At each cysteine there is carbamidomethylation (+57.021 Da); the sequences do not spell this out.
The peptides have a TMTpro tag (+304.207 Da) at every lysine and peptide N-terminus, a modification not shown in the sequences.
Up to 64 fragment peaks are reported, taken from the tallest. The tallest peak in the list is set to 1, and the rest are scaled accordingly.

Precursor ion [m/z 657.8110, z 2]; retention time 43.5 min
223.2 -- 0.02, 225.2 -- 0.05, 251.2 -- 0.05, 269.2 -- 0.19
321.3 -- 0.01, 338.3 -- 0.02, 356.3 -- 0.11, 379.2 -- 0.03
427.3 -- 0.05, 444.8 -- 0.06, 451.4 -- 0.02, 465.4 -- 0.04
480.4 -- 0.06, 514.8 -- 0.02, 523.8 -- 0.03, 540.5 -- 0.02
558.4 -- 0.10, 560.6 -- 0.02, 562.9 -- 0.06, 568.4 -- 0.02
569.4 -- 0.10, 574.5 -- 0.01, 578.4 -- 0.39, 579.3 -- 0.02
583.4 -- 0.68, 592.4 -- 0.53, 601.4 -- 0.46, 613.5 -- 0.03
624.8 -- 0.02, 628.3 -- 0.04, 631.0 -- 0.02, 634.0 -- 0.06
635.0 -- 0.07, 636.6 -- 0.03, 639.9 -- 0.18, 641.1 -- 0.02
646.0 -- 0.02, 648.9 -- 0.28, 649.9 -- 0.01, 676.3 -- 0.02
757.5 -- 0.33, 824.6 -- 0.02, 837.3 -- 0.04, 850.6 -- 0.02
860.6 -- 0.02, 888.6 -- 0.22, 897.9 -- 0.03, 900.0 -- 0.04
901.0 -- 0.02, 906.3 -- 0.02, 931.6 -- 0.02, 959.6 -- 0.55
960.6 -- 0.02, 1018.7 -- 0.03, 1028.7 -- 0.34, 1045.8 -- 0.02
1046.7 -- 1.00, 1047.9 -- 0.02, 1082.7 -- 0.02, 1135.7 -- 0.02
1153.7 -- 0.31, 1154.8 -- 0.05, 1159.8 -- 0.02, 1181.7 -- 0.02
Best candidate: CYEMASHL (confident, 99%)
Modifications: only the fixed ones; Bond coverage: 7 of 7; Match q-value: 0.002; Protein: Profilin-1 (PFN1, P07737); Residues: 128-135; Neutral mass: 1313.607 Da; Cleavage: one end was not made by the enzyme
Assigned peaks: [(251.2, "y2-H2O"), (269.2, "y2"), (338.3, "y3-H2O"), (356.3, "y3"), (427.3, "y4"), (465.4, "b1"), (558.4, "y5"), (592.4, "b7(2+)"), (628.3, "b2"), (648.9, "p-H2O(2+)"), (757.5, "b3"), (850.6, "y7"), (888.6, "b4"), (931.6, "a5"), (959.6, "b5"), (960.6, "b5 13C"), (1028.7, "b6-H2O"), (1046.7, "b6")]

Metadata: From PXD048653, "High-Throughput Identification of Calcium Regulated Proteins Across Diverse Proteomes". Organism: Homo sapiens. The sample: strain: HEK293T; material: cell lysate, soluble fraction after heating; treatment: thermal gradient 42-62 °C (PISA). Digested with trypsin. Fragment spectra were generated by CID and measured on Orbitrap Eclipse. Fragment masses are of low resolution, good to about 0.5 m/z.